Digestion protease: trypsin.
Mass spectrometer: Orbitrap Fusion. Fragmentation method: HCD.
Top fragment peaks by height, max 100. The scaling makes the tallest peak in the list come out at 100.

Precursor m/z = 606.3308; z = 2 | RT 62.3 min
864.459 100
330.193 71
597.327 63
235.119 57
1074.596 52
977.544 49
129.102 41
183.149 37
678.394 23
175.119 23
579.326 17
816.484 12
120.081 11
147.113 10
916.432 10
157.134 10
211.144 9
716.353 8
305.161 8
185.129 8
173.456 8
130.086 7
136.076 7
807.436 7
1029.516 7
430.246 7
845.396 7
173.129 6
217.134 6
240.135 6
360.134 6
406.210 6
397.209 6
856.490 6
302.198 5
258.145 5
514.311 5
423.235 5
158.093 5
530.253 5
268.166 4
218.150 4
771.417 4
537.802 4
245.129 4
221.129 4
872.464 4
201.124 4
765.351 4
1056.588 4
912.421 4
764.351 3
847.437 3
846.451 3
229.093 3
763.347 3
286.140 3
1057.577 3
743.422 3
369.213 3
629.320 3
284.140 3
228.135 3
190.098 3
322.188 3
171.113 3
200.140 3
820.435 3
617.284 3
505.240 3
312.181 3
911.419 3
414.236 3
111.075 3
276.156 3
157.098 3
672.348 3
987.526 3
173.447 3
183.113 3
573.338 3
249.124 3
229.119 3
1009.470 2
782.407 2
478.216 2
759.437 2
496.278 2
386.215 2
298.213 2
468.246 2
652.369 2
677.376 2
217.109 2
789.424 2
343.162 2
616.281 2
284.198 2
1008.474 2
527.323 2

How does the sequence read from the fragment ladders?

For the precursor at m/z 606.3308 in charge state 2+, the neutral mass is 1210.647 Da.

y series (read from the C-terminus; start 19.018, water plus a proton):
y1 175.119: +156.101 = R
y2 322.188: +147.069 = F
y3 423.235: +101.047 = T
y 579.326: +156.091 = a gap (could be R, or G + V, in either order)
y 678.394: +99.068 = V
y 807.436: +129.042 = E
y 864.459: +57.023 = G
y 977.544: +113.085 = L/I
y 1074.596: +97.052 = P
Whole peptide (MH+) minus the last y ion: 137.06 = H

Here is the b series, read from the N-terminus and starting from a proton (1.007):
b2 235.119: +234.112 = a gap (could be A + Y, or F + S, or H + P, in either order)
b 789.424: +554.305 = an unread stretch
Subtract the last b ion from the whole peptide (MH+, less water): 404.22 = an unread stretch

Reading, N- to C-terminus: HPLGEV{156.091}TFR (unresolved stretches are given as masses). L stands for leucine or isoleucine, which have the same mass.

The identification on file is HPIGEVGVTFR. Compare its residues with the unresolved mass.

156.091 Da is GV, whose residues add up to 156.090.
The peptide's calculated mass is 1210.646 Da.

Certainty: 0.99
Labelled peaks: 864.459 [y8], 330.193 [b3-H2O], 597.327 [precursor-H2O++], 235.119 [b2], 1074.596 [y10], 977.544 [y9], 129.102 [internal-VG-CO], 183.149 [internal-PI-CO], 678.394 [y6], 175.119 [y1], 579.326 [y5], 120.081 [imm F], 211.144 [internal-PI], 305.161 [y2-NH3], 807.436 [y7], 173.129 [internal-VT-CO], 240.135 [internal-GVT-H2O], 406.210 [y3-NH3], 397.209 [internal-PIGE], 258.145 [internal-GVT], 423.235 [y3], 158.093 [y1-NH3], 268.166 [internal-PIG], 771.417 [b8-H2O], 537.802 [y10++], 221.129 [internal-TF-CO], 872.464 [b9-H2O], 201.124 [internal-VT], 1056.588 [y10-H2O], 847.437 [y8-NH3], 846.451 [y8-H2O], 286.140 [internal-GEV], 1057.577 [y10-NH3], 322.188 [y2], 171.113 [internal-IG], 157.098 [internal-VG], 672.348 [b7-H2O], 183.113 [internal-VT-H2O], 249.124 [internal-TF], 229.119 [internal-EV], 496.278 [internal-PIGEV], 386.215 [b8-H2O++], 217.109 [b2-H2O], 789.424 [b8], 343.162 [internal-GEVG]
Probably mixed in: AILAESVSMHR (2+, m/z 607.32): 185.129 [b2], 298.213 [b3], 312.181 [y2], 530.253 [y4], 629.320 [y5], 716.353 [y6], 845.396 [y7], 916.432 [y8], 1029.516 [y9]